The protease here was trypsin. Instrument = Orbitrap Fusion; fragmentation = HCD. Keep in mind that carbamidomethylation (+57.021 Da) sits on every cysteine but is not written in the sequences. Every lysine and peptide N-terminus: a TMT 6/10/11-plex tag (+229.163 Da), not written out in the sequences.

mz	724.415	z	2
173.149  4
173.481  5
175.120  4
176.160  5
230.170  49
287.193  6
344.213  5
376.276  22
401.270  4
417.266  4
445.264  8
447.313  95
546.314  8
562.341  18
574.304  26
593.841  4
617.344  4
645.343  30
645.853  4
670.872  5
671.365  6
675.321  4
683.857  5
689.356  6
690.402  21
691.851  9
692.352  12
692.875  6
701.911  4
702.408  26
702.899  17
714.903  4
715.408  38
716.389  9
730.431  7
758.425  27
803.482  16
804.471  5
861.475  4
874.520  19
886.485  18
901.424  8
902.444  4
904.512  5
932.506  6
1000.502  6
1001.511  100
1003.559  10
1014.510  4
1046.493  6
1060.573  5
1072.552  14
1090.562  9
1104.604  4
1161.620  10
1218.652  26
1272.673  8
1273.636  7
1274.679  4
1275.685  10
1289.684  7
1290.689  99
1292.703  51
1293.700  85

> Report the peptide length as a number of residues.
The peptide is 10 residues long.

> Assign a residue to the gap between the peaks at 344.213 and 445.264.
The interval measures 101.051 and matches threonine (T), residue mass 101.048.

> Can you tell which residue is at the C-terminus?
The residue is lysine (K).

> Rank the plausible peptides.
GGTEALQDAK
Confidence: confident

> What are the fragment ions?
376.276: y1
447.313: y2
562.341: y3
690.402: y4
803.482: y5
874.520: y6
1003.559: y7
1104.604: y8
1161.620: y9
287.193: b1
344.213: b2
445.264: b3
574.304: b4
645.343: b5
758.425: b6
886.485: b7
1001.511: b8
1072.552: b9
417.266: a3
617.344: a5
730.431: a6
715.408: precursor-H2O++
230.170: tag ion

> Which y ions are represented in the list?
y1, y2, y3, y4, y5, y6, y7, y8 and y9.

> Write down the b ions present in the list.
b1, b2, b3, b4, b5, b6, b7, b8 and b9.